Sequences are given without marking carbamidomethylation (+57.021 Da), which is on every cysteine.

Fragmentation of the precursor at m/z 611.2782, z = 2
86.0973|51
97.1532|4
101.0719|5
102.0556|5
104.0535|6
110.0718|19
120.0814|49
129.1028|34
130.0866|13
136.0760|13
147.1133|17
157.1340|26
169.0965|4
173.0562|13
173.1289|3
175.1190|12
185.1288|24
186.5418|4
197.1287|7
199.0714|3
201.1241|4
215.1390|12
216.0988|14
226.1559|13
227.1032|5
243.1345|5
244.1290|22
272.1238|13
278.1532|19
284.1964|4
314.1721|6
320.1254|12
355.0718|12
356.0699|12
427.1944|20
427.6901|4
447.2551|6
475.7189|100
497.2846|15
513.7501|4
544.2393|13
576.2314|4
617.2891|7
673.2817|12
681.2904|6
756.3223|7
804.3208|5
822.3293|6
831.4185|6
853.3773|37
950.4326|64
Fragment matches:
102.0556: E immonium
104.0535: M immonium
120.0814: F immonium
129.1028: y1-H2O+
130.0866: y1-NH3+
147.1133: y1+
173.0562: b2+
197.1287: int VP
244.1290: a3+
272.1238: b3+
278.1532: y2+
427.1944: y7++
475.7189: y8++
544.2393: int PPSFD
576.2314: int PSFDE
673.2817: int PPSFDE
756.3223: y6+
853.3773: y7+
950.4326: y8+
Call: DGVPPSFDEMK, probability 99%
Mods: none
Calculated monoisotopic mass: 1220.5383 Da
Mass error: +2.9 ppm
Share of listed intensity explained: 58%
Backbone bonds with an ion: 6 of 10
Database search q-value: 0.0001
Protein: LexA repressor (lexA, A1B3Z0)
Location: 20-30

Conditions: Derived from Paracoccus denitrificans PD1222. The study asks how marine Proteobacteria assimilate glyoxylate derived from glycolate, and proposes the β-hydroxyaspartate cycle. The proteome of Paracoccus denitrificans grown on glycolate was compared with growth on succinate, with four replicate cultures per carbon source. Experimental condition: strain: PD1222; material: cells; time: mid-exponential phase; extract: SDS lysate, tryptic peptides (SP3). Digest: trypsin. Spectrometer: Q Exactive.